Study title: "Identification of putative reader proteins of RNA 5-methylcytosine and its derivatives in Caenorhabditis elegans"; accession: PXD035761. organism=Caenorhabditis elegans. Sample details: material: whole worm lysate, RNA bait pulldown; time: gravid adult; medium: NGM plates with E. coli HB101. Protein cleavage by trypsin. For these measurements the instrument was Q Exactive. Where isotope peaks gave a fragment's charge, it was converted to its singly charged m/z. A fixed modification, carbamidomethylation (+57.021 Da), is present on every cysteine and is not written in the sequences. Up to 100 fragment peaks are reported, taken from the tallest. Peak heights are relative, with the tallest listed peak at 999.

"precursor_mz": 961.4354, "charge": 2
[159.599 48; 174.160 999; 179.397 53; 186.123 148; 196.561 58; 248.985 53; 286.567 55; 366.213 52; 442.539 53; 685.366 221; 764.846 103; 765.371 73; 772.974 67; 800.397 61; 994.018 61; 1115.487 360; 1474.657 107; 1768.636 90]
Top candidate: NVYADMLGEEN(deam)AYLYR (confidence 90%)
Modifications: deamidation on N11 | Calculated monoisotopic mass: 1920.8564 Da | Precursor error: -0.1 ppm | Bond coverage: 4 of 15 | Order not shown by the fragments: N1-A4, D5-L7, G8-E10, A12-R16
Fragment matches: {"685.366": "y5+", "800.397": "y6+", "1115.487": "y9+", "1474.657": "y12+", "764.846": "y13-NH3++", "186.123": "a2+"}